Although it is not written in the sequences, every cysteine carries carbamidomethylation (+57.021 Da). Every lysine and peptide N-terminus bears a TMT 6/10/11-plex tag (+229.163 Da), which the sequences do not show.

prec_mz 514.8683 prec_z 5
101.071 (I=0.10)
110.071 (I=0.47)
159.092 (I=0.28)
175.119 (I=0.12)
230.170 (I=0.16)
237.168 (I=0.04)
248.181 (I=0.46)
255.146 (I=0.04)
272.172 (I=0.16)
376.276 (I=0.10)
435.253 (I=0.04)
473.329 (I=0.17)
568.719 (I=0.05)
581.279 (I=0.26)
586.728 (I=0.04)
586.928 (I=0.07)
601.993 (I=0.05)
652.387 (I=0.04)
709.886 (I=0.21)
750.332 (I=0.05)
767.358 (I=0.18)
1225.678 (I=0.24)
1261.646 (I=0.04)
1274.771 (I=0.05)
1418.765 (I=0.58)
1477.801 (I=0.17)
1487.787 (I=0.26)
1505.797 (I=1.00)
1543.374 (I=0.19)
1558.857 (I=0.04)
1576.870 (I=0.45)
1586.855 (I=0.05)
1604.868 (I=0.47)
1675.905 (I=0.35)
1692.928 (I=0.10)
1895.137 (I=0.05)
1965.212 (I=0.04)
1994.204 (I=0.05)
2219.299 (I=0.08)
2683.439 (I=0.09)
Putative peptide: KSTGRGEEDSVAQWGDHPR [0.99]
Modified residues: only the fixed ones; Calculated mass: 2569.3039 Da; Error: +0.5 ppm; Intensity explained: 74%; Bond coverage: 9 of 18; Protein: Uncharacterized protein KIAA1671 (KIAA1671, Q9BY89); Position in protein: 1378-1396; Precursor neutral mass: 2569.305 Da
Matched peaks: 101.071: imm. Q, 110.071: imm. H, 159.092: imm. W, 175.119: y1, 230.170: cleaved tag, 255.146: y2-NH3, 272.172: y2, 435.253: b8³⁺, 581.279: y5, 601.993: b13³⁺, 709.886: b9²⁺, 750.332: y6-NH3, 767.358: y6, 1418.765: b9, 1477.801: a10, 1487.787: b10-H2O, 1505.797: b10, 1576.870: a11, 1586.855: b11-H2O, 1604.868: b11, 1675.905: b12

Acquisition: The analysed material came from Homo sapiens. Recorded for this sample: material: esophageal biopsy; multiplexed: Barrett's esophagus, paired adjacent normal and non-Barrett's control biopsies. The proteins underwent trypsin digestion. The instrument used was Q Exactive HF-X. Note that fragments of known charge are reported as if singly charged.